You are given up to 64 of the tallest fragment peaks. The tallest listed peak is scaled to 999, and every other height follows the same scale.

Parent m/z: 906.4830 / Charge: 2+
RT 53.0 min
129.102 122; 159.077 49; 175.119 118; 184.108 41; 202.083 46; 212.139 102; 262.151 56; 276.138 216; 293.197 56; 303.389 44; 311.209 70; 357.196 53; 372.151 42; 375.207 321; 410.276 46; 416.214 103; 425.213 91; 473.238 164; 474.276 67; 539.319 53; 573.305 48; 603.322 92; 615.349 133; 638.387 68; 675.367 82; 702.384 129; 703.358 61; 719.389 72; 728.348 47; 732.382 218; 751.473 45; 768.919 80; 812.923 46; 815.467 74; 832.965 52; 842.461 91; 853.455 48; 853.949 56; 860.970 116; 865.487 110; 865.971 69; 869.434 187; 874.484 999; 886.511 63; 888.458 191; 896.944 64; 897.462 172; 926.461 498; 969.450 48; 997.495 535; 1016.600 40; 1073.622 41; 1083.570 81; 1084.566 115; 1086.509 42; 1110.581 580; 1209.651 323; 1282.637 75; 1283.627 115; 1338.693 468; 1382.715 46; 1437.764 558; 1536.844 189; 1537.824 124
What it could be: {"M[+15.9949]KVVEVLAGHGHLYSR": "almost certain, 99%"}
Formula: C80H130N24O22S | Precursor mass error: +0.1 ppm | Matched intensity: 71% | Protein: Fatty acid synthase (FASN, P49327) | Order not fixed by the main ion series: H12-L13
Ions assigned: 175.119 is y(1), 212.139 is b(2)-CH4SO, 262.151 is y(2), 276.138 is b(2), 311.209 is b(3)-CH4SO, 357.196 is b(3)-H2O, 375.207 is b(3), 410.276 is b(4)-CH4SO, 425.213 is y(3), 474.276 is b(4), 539.319 is b(5)-CH4SO, 603.322 is b(5), 638.387 is b(6)-CH4SO, 675.367 is y(5), 702.384 is b(6), 719.389 is y(13)++, 732.382 is y(6), 751.473 is b(7)-CH4SO, 768.919 is y(14)++, 815.467 is b(7), 832.965 is y(15)++, 869.434 is y(7), 874.484 is precursor-CH4SO++, 886.511 is b(8), 926.461 is y(8), 997.495 is y(9), 1110.581 is y(10), 1209.651 is y(11), 1338.693 is y(12), 1437.764 is y(13), 1536.844 is y(14)

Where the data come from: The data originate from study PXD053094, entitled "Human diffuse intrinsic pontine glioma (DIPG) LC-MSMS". The sample was sourced from Homo sapiens. Sample details: material: anti-Flag immunoprecipitate from whole-cell lysate; extract: Flag affinity pull-down, SDS-PAGE gel bands. Cleavage enzyme: trypsin. The fragmentation method was HCD, and the measurements were made on Q Exactive HF.